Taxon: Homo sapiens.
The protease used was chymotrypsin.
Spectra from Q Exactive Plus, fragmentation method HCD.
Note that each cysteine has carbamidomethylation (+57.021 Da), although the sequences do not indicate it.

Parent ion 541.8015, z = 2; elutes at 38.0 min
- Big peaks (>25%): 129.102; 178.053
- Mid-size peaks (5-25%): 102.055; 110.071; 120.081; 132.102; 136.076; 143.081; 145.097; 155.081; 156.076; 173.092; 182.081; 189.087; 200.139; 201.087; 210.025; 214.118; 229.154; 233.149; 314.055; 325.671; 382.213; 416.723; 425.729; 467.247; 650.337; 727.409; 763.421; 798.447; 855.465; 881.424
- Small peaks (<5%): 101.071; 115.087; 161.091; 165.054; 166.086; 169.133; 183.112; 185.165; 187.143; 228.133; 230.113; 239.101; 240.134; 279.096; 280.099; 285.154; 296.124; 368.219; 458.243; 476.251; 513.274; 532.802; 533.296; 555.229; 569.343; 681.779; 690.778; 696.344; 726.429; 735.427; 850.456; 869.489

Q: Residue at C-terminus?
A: Leucine or isoleucine (L/I).

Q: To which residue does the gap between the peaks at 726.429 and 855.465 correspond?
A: The gap equals 129.036 and corresponds to glutamate (E), which has a residue mass of 129.043.

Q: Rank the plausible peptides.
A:
  NLERHISTL - confident

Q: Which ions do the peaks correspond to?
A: 102.055 imm E; 110.071 imm H; 132.102 y1; 200.139 a2; 228.133 b2; 233.149 y2; 325.671 b5++; 382.213 b6++; 416.723 b7-H2O++; 425.729 b7++; 467.247 b8-H2O++; 476.251 b8++; 513.274 b4; 532.802 precursor-H2O++; 650.337 b5; 726.429 y6; 735.427 a6; 763.421 b6; 850.456 b7; 855.465 y7

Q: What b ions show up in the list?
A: b2, b4, b5, b6, b7 and b8.

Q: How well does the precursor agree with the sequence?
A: The deviation from the calculated m/z of 541.8013 is +0.4 ppm.